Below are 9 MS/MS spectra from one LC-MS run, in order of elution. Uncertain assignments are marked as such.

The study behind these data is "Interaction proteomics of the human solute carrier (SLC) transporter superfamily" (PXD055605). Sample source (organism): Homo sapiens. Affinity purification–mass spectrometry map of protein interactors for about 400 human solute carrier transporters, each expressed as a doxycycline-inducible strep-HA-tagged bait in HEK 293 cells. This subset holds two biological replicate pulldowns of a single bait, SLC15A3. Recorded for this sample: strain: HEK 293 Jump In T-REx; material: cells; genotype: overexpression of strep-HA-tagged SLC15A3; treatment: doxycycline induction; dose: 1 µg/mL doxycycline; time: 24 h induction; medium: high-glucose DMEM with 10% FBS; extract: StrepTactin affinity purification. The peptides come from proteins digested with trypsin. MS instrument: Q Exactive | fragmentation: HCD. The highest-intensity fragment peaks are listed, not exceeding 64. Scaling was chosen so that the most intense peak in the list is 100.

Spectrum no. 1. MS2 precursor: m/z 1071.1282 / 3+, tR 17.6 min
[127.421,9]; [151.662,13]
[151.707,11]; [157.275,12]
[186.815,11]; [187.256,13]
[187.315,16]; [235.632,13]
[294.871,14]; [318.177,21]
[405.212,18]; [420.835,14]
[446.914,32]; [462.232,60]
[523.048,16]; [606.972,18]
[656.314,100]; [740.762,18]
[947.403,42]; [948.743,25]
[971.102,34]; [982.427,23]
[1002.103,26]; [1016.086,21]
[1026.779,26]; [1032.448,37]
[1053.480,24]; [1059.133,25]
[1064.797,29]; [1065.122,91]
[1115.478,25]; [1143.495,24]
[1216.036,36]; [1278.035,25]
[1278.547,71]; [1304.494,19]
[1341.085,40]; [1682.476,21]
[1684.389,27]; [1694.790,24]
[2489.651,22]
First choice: DGQ[+0.9840]GTAGGHGSGGGQRPGGGHGSGGGQGPGDGHGSGGGK
Probability correct: 0.30
Lower-ranked matches: another sequence or form (confidence 0.70)
Peak assignments:
318.18,y4
405.21,y5
462.23,y6
656.31,y8
982.43,y12
1065.12,prec-H2O(3+)
1115.48,b27(2+)
1143.50,y28(2+)
1278.55,b31(2+)
1341.09,y33(2+)

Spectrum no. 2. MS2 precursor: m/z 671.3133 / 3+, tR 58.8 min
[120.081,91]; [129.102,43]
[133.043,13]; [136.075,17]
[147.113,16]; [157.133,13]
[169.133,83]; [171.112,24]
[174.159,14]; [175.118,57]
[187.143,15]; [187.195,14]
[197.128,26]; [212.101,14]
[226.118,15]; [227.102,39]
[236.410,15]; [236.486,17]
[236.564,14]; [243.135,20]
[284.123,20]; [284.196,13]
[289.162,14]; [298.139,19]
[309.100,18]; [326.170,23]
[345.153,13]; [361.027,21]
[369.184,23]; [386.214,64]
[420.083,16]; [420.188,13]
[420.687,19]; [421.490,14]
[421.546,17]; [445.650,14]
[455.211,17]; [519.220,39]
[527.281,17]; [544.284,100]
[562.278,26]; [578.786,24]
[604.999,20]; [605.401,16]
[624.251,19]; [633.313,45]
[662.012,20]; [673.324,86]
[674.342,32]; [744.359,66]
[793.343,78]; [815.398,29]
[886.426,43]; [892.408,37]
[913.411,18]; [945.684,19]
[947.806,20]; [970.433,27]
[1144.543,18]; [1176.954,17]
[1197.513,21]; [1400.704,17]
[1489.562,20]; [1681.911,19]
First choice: VALENPEC[+57.0215]GPEAAEGTPGGR picked at isotope +1
Probability correct: 0.99
From protein: R3H domain-containing protein 4 (R3HDM4, Q96D70); Residues: 2-21
Peak assignments:
133.04,immonium C(cam)
171.11,b2
175.12,y1
212.10,internal PGG
284.12,internal GPE
284.20,b3
289.16,y3
298.14,internal PEA
369.18,y4-NH3
386.21,y4
527.28,b5
544.28,y6
673.32,y7
744.36,y8
815.40,y9
913.41,b8
970.43,b9

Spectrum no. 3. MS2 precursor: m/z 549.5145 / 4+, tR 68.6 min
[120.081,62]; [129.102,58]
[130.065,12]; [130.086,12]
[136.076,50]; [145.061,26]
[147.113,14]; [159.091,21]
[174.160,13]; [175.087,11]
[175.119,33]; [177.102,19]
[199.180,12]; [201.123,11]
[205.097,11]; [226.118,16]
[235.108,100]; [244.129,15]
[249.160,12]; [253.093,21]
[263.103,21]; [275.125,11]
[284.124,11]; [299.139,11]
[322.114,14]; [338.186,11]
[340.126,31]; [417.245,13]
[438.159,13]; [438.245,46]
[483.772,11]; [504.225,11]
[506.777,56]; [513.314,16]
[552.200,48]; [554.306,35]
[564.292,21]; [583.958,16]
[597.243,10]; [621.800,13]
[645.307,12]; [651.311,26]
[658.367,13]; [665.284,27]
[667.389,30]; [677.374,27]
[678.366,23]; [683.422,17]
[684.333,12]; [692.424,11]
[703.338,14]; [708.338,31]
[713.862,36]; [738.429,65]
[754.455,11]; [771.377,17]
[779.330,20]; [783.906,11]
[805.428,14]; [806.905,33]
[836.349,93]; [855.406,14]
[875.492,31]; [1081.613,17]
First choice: SGVSDHWALDDHHALHLT[+27.9949]R
Probability correct: 0.90
From protein: Methylcrotonoyl-CoA carboxylase beta chain, mitochondrial (MCCC2, Q9HCC0); Residues: 270-288
Peak assignments:
145.06,b2
159.09,immonium W
175.12,y1
226.12,b3-H2O
244.13,b3
322.11,internal SDH-H2O
338.19,y8(3+)
340.13,internal SDH
417.25,y3
438.25,y7(2+)
506.78,y8(2+)
554.31,y4
564.29,y9(2+)
583.96,y14(3+)
621.80,y10(2+)
651.31,y16(3+)
667.39,y5
684.33,y17(3+)
703.34,y18(3+)
713.86,y12(2+)
738.43,y6
806.91,y13(2+)
875.49,y7

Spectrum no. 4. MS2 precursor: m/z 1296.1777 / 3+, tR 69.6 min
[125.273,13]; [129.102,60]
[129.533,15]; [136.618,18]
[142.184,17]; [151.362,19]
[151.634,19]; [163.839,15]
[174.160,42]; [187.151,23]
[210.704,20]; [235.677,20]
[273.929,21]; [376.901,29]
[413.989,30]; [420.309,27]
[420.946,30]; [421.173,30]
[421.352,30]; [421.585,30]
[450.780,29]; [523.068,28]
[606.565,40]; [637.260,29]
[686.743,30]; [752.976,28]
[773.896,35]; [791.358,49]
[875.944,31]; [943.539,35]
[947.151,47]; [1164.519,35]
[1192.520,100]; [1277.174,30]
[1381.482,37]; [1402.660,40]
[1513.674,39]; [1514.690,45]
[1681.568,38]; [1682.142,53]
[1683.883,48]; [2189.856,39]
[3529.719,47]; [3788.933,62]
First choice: RNNC[+57.0215]FVESGQPIC[+57.0215]GNGMVEQGEEC[+57.0215]DC[+57.0215]GYSDQC[+57.0215]K picked at isotope +2
Probability correct: 0.50
Lower-ranked matches: RNNC[+57.0215]FVESGQPIC[+57.0215]GN[+0.9840]GMVEQGEEC[+57.0215]DC[+57.0215]GYSDQC[+57.0215]K picked at isotope +1 (confidence 0.05); another sequence or form (confidence 0.45)
The extra dalton could be deamidation or an isotope peak.
Peak assignments (top candidate):
129.10,y1-H2O
637.26,y5
791.36,b6
1164.52,a10
1192.52,b10
1402.66,b12

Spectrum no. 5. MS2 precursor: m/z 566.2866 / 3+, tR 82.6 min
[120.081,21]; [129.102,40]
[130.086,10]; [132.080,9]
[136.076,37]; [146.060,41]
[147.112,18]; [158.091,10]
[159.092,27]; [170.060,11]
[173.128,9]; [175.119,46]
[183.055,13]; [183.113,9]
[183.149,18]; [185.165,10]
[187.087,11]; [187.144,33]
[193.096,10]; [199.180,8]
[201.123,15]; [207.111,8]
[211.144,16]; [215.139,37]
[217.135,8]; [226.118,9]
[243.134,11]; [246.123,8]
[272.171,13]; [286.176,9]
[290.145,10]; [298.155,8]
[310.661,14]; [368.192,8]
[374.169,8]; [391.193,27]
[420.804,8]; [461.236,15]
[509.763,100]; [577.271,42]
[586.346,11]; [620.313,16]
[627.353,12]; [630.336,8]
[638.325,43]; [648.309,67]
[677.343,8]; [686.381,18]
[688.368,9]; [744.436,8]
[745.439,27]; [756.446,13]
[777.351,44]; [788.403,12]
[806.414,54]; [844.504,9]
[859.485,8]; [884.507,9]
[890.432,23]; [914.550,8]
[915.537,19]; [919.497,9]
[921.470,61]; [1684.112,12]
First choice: HTQLTGPALEAWTDR picked at isotope +1
Probability correct: 0.99
From protein: Xylosyltransferase 2 (XYLT2, Q9H1B5); Residues: 800-814
Peak assignments:
158.09,y1-NH3
159.09,immonium W
175.12,y1
226.12,internal GPA
290.15,y2
310.66,b6-H2O(2+)
368.19,b7(2+)
374.17,y3-NH3
391.19,y3
577.27,y4
620.31,b6-H2O
638.33,b6
648.31,y5
777.35,y6
788.40,b8-H2O
806.41,b8
890.43,y7
919.50,b9

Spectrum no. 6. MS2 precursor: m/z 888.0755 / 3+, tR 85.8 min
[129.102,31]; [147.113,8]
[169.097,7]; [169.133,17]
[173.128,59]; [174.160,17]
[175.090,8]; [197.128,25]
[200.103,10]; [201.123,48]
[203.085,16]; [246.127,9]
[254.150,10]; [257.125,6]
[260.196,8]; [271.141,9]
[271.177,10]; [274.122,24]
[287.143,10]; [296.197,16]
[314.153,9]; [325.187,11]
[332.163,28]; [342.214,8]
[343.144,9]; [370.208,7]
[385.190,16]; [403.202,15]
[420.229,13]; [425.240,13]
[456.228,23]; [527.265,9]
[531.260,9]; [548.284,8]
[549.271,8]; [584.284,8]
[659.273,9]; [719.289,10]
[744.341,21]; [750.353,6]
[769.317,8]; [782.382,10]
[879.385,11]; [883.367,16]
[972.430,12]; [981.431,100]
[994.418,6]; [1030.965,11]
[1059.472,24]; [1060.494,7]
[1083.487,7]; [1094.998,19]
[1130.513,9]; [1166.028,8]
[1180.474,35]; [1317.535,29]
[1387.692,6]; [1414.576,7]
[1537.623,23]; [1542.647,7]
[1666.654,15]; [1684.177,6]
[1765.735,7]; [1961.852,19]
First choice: SIMAAAGVPVVEGYHGEDQ[+0.9840]SDQC[+57.0215]LK
Probability correct: 0.85
Lower-ranked matches: SIMAAAGVPVVEGYHGEDQSDQ[+0.9840]C[+57.0215]LK (confidence 0.10)
These differ only in where the modification sits.
From protein: Methylcrotonoyl-CoA carboxylase subunit alpha, mitochondrial (MCCC1, Q96RQ3); Residues: 168-192
Peak assignments (top candidate):
129.10,y1-H2O
147.11,y1
169.13,internal VP-CO
173.13,a2
175.09,internal MA-CO
197.13,internal VP
200.10,internal AAG
201.12,b2
203.09,internal MA
246.13,internal C[+57.0215]L-CO
254.15,internal GVP
260.20,y2
271.14,internal AAAG
274.12,internal C[+57.0215]L
296.20,internal VPV
314.15,b3-H2O
325.19,internal AGVP
332.16,b3
385.19,b4-H2O
403.20,b4
420.23,y3
425.24,internal PVVE
456.23,b5-H2O
527.27,b6-H2O
531.26,y4-NH3
548.28,y4
584.28,b7-H2O
659.27,y11(2+)
750.35,y6
769.32,y13(2+)
879.39,y7
883.37,y15(2+)
972.43,y17-H2O(2+)
981.43,y17(2+)
994.42,y8
1030.97,y18(2+)
1059.47,y19(2+)
1095.00,y20(2+)
1130.51,y21(2+)
1166.03,y22(2+)
1180.47,y10
1317.54,y11
1537.62,y13
1666.65,y14
1765.74,y15
1961.85,y17

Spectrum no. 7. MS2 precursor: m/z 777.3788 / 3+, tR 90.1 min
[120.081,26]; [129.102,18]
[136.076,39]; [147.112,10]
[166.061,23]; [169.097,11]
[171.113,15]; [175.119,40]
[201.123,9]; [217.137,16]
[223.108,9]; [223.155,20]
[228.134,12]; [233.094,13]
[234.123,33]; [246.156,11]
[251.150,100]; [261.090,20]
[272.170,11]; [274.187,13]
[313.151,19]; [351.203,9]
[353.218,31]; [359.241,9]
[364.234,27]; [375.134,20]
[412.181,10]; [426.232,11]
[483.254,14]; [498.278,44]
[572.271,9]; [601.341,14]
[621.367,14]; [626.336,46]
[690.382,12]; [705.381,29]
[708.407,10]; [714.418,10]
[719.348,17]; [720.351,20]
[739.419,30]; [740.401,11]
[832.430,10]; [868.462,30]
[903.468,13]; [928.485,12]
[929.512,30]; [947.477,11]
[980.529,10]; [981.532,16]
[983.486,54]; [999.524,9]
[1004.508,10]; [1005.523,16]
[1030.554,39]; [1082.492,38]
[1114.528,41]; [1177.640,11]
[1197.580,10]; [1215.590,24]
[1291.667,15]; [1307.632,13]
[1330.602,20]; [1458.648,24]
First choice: LHLGTVSYGADTMDEIQSHVR picked at isotope +1
Probability correct: 0.99
From protein: Probable phospholipid-transporting ATPase IIB (ATP9B, O43861); Residues: 483-503
Peak assignments:
136.08,immonium Y
171.11,internal LG
175.12,y1
201.12,internal TV
223.16,a2
233.09,internal TM
251.15,b2
274.19,y2
364.23,b3
498.28,y4
621.37,b6
626.34,y5
708.41,b7
739.42,y6
868.46,y7
928.49,b9
983.49,y8
999.52,b10
1114.53,y9
1197.58,b12-H2O
1215.59,b12
1330.60,y11

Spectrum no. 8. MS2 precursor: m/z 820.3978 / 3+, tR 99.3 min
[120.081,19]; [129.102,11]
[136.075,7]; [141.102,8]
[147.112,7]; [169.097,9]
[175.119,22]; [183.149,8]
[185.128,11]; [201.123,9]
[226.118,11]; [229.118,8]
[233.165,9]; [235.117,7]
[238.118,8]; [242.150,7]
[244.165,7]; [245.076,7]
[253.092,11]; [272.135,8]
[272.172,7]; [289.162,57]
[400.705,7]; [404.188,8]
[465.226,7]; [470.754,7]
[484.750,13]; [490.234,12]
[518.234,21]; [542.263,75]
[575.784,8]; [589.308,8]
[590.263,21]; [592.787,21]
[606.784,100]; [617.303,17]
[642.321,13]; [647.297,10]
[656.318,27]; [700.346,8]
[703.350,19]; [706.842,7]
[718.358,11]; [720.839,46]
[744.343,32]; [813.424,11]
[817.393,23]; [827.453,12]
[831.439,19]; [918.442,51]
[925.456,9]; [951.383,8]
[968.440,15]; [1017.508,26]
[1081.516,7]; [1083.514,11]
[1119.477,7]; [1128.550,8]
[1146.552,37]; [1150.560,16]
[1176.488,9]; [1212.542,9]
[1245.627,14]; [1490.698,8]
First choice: no peptide assigned

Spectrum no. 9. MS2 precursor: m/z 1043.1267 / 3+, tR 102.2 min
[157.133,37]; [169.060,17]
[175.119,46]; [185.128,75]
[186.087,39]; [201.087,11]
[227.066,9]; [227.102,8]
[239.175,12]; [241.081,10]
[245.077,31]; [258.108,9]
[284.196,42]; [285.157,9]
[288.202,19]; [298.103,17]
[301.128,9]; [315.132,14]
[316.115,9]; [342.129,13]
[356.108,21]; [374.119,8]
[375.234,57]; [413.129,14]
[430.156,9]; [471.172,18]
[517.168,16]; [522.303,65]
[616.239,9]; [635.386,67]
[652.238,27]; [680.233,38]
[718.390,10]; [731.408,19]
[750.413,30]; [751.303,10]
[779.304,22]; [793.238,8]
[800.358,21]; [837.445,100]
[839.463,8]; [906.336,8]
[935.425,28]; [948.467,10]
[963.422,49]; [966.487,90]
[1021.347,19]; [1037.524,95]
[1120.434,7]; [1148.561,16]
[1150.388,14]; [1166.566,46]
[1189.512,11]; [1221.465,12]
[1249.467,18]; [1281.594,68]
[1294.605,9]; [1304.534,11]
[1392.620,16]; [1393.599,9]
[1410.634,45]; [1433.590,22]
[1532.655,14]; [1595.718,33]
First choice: ALVLDC[+47.9847]HYPEDEVGQEDEAESDIFSIR
Probability correct: 0.85
Lower-ranked matches: another sequence or form (confidence 0.15)
From protein: Complement component 1 Q subcomponent-binding protein, mitochondrial (C1QBP, Q07021); Residues: 181-207
Peak assignments:
157.13,a2
175.12,y1
185.13,b2
186.09,internal GQ
201.09,internal EA
227.07,internal ED-H2O
227.10,internal PE
245.08,internal ED
258.11,internal QE
284.20,b3
285.16,internal VGQ
288.20,y2
298.10,internal DEA-H2O
301.13,internal HY
315.13,internal GQE
316.12,internal DEA
342.13,internal PED
356.11,internal EDE-H2O
374.12,internal EDE
375.23,y3
430.16,internal GQED
471.17,internal PEDE
517.17,internal LDC[+47.9847]H
522.30,y4
635.39,y5
750.41,y6
800.36,b7
837.45,y7
935.43,a8
963.42,b8
966.49,y8
1037.52,y9
1148.56,y10-H2O
1166.57,y10
1189.51,b10
1281.59,y11
1304.53,b11
1392.62,y12-H2O
1393.60,y12-NH3
1410.63,y12
1433.59,b12
1532.66,b13
1595.72,y14